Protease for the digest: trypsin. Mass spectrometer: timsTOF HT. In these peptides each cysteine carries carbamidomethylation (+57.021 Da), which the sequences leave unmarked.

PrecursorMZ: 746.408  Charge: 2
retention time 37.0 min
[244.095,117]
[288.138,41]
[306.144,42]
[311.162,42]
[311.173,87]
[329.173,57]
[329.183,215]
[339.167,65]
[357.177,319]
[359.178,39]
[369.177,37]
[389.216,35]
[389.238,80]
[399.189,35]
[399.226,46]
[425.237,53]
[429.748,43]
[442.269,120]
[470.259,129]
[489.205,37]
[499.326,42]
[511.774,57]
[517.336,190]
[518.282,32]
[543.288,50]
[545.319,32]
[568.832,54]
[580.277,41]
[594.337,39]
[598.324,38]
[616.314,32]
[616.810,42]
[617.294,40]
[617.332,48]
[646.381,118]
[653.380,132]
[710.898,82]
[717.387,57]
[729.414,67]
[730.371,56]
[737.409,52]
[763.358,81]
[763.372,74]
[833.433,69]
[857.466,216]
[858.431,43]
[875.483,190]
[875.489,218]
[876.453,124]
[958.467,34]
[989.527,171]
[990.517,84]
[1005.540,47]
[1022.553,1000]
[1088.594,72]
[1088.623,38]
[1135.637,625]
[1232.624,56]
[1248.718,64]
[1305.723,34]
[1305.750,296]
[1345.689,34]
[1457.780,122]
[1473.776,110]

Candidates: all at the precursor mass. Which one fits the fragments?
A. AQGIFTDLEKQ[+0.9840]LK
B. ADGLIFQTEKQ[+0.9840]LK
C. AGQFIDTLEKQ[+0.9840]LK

Answer: B (ADGLIFQTEKQ[+0.9840]LK).

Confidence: confident
Fragment ions:
389.238,y3 +Q[+0.9840]LK
517.336,y4 +K
646.381,y5 +E
875.483,y7 +QT
1022.553,y8 +F
511.774,y8++
1135.637,y9 +I
1248.718,y10 +L
1305.750,y11 +G
653.380,y11++
710.898,y12++ +D
244.095,b3 +ADG
357.177,b4 +L
470.259,b5 +I
617.332,b6 +F
1232.624,b11
616.810,b11++
1345.689,b12 +L
499.326,y4-H2O
729.414,y6-H2O
857.466,y7-H2O
1005.540,y8-NH3
339.167,b4-H2O
958.467,b9-NH3
543.288,b10-H2O++
329.183,a4
442.269,a5
737.409,precursor-H2O++
389.216,internal-IFQ
399.226,internal-DGLI